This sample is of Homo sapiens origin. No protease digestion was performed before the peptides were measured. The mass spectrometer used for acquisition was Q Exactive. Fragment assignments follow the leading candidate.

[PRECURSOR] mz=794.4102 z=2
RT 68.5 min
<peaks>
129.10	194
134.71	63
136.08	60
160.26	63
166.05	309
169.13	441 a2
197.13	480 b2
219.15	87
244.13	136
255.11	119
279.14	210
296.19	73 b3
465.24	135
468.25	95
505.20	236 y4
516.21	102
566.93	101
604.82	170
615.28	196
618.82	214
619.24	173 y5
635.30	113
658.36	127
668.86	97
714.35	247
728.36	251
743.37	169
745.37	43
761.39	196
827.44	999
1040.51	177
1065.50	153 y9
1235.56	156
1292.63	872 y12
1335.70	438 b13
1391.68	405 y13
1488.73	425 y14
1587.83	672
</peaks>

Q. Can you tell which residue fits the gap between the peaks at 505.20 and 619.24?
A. The difference is 114.04, which corresponds to asparagine (N), residue mass 114.04.

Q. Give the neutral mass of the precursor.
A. 1586.806 Da. Working: subtract the proton mass 1.00728 from the m/z, then multiply by 2.

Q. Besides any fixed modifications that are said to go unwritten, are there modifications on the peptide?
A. No modification to report.

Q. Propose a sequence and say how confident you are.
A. VPVGGLSFLVNHDFS
ID confidence: 99%

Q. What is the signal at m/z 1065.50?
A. The signal at m/z 1065.50 corresponds to y9, namely the last 9 residues (SFLVNHDFS), charge 1+.